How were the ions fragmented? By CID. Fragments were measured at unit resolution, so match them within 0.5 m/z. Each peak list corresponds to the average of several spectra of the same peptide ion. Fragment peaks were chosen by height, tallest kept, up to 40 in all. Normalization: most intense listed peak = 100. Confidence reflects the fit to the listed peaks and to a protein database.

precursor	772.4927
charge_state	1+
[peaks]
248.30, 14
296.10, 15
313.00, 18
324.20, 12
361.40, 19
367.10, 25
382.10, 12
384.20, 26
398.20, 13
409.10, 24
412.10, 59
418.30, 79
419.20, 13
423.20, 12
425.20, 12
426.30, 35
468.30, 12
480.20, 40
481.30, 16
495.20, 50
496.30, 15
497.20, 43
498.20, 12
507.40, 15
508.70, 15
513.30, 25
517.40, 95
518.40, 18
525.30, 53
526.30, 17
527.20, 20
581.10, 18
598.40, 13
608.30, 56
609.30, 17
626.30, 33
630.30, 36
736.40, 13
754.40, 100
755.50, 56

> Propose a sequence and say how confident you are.
AAIVGLTK
Match probability: 0.99

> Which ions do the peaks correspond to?
p-H2O 754.40
y5 517.40
y4 418.30
b5 412.10
b7-H2O 608.30
b6 525.30
a6 497.20
y6 630.30
b7 626.30
a5 384.20
y5 13C 518.40
b6 13C 526.30
b7-H2O 13C 609.30
b6-H2O 507.40
a7 598.40
y4 13C 419.20

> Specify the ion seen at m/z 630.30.
The peak at m/z 630.30 is y6: the last 6 residues (IVGLTK), charge 1+.